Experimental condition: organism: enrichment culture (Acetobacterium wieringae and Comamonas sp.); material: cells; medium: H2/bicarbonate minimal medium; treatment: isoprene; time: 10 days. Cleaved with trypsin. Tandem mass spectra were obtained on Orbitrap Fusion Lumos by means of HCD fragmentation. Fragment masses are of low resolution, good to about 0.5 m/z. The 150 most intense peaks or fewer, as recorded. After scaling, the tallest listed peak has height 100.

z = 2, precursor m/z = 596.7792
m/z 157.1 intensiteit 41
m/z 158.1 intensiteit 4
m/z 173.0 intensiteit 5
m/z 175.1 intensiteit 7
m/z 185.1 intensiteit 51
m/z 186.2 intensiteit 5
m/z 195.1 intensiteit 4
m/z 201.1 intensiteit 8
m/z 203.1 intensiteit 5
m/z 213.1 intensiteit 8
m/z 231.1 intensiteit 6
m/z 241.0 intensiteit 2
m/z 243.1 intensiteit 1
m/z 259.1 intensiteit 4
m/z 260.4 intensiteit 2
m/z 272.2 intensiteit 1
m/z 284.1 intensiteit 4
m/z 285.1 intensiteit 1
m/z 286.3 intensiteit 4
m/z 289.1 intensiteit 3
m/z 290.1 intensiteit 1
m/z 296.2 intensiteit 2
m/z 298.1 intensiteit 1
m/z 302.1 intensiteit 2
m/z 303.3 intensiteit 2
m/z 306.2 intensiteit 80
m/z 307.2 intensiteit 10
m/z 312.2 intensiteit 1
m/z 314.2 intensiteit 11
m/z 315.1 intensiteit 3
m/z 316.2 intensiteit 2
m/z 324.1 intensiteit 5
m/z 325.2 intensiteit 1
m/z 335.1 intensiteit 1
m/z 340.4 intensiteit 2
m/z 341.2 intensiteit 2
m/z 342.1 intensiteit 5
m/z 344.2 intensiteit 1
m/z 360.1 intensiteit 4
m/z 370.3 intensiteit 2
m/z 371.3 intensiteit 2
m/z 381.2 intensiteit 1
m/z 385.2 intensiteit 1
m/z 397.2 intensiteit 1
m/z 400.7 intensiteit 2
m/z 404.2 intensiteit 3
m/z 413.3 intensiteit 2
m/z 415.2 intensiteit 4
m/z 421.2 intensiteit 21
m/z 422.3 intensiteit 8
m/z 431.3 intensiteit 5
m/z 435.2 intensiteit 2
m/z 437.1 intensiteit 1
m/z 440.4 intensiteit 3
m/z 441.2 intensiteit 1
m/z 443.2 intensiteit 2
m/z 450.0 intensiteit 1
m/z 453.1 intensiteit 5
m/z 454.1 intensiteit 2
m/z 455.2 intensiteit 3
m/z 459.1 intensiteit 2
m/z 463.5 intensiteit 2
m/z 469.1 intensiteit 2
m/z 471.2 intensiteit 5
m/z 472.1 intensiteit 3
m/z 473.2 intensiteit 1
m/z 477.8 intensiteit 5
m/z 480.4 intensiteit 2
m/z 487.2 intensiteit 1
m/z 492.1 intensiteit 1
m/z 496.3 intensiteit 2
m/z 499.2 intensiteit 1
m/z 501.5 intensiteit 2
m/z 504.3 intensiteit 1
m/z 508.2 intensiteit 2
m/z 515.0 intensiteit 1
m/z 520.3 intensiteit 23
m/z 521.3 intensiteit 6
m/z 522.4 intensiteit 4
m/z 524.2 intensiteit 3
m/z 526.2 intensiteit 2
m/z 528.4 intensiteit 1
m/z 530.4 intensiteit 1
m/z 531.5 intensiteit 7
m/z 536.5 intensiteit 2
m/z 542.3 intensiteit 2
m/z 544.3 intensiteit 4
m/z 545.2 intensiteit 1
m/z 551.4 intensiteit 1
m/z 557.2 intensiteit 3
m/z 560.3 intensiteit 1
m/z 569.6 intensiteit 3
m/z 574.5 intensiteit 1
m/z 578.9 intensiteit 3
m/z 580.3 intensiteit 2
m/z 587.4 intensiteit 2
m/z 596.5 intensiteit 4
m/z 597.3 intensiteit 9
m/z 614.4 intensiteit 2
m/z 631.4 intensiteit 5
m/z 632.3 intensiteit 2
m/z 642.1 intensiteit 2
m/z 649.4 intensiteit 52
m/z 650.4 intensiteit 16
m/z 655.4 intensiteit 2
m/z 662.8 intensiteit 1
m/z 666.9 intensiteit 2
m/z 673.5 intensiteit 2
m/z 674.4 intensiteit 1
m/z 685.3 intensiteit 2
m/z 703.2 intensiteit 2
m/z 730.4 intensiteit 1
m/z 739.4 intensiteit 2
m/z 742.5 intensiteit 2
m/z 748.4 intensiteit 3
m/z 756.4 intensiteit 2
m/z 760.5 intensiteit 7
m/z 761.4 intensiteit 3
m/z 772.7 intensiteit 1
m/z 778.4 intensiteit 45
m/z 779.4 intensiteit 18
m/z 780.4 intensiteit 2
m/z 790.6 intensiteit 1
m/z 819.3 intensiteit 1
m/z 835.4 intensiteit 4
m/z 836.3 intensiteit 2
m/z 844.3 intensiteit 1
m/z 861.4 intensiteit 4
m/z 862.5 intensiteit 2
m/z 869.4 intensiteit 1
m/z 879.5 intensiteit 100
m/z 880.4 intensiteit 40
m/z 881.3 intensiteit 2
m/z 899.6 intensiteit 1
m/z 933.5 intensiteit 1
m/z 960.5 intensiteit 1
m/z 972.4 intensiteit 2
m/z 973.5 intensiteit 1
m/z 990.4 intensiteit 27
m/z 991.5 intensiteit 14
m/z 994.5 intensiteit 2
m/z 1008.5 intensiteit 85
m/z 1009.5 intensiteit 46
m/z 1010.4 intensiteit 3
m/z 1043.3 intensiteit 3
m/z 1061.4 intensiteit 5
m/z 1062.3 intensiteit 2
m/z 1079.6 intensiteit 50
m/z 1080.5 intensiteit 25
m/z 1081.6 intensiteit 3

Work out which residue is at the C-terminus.
Arginine [R].

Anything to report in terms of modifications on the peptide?
The answer is no.

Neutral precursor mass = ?
In daltons, 1191.544, from (m/z − 1.00728) × 2.

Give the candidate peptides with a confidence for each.
LAETEEVDMR
Confidence in the match: confident
Could also be: none in contention

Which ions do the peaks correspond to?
{"157.1": "a2 or y1-H2O", "175.1": "y1", "185.1": "b2", "286.3": "a3", "289.1": "y2-NH3", "296.2": "b3-H2O", "306.2": "y2", "314.2": "b3", "404.2": "y3-NH3", "415.2": "b4", "421.2": "y3", "422.3": "y3+i", "520.3": "y4", "521.3": "y4+i", "544.3": "b5", "545.2": "b5+i", "631.4": "y5-H2O", "649.4": "y5", "650.4": "y5+i", "673.5": "b6", "760.5": "y6-H2O", "778.4": "y6", "779.4": "y6+i", "861.4": "y7-H2O", "879.5": "y7", "880.4": "y7+i", "990.4": "y8-H2O", "991.5": "y8-H2O+i", "1008.5": "y8", "1009.5": "y8+i", "1079.6": "y9", "1080.5": "y9+i"}

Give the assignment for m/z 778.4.
m/z 778.4 corresponds to y6, i.e. the last 6 residues (EEVDMR), charge 1+.

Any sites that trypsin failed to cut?
Zero.

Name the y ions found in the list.
y1, y2, y3, y4, y5, y6, y7, y8 and y9.